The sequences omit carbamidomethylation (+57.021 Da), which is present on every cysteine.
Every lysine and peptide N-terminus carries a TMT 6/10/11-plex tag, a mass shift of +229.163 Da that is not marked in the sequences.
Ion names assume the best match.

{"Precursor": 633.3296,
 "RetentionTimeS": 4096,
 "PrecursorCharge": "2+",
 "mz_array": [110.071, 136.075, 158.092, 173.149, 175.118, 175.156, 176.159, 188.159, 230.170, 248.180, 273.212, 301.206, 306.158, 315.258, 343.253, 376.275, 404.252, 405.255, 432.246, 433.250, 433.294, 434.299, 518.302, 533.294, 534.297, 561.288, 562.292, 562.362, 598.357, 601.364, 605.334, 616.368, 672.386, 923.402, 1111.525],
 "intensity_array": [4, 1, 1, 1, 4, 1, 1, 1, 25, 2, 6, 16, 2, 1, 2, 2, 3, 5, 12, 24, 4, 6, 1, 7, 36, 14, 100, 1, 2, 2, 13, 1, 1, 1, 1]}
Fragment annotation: 158.092 y1-NH3; 175.118 y1; 230.170 intact tag; 306.158 y2; 315.258 a1; 343.253 b1; 598.357 b3-H2O; 616.368 b3; 923.402 y7
Peptide matches:
1) IICQSEMR [0.75]
2) LLCEVCSR [0.10]
More than one peptide fits the precursor and some of the fragments.

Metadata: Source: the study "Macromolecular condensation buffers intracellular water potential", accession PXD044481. The analysed material came from Mus musculus. The sample: material: primary lung fibroblasts; tmt channels: control, hypoosmotic, hyperosmotic, low temperature, high temperature (duplicates) mixed in one run. The protein sample was treated with trypsin for digestion. Mass spectrometer Q Exactive, fragmentation HCD.